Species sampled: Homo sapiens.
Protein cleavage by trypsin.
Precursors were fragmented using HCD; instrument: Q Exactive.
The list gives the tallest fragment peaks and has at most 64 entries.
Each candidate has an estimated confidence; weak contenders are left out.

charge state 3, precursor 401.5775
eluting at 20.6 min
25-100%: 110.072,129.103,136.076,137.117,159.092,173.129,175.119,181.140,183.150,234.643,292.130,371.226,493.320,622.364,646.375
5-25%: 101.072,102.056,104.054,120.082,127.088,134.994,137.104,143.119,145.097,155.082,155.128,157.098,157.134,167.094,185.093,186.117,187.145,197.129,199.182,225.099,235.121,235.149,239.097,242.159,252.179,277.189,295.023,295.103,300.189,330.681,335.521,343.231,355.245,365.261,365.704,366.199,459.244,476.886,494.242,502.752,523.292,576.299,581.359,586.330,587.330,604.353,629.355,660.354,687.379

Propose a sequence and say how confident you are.
R[+6.0201]HAPIEQLAR[+6.0201]
Probability: 99%
Other candidates: none

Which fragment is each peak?
y1 +R[+6.0201]: 181.140
y2 +A: 252.179
y3 +L: 365.261
y4 +Q: 493.320
y5 +E: 622.364
b2 +R[+6.0201]H: 300.189
b3 +A: 371.226
b3(2+): 186.117
b4(2+) +P: 234.643
b5 +I: 581.359
y2-NH3: 235.149
y5-H2O: 604.353
a3: 343.231
imm(Q): 101.072
imm(E): 102.056
imm(H): 110.072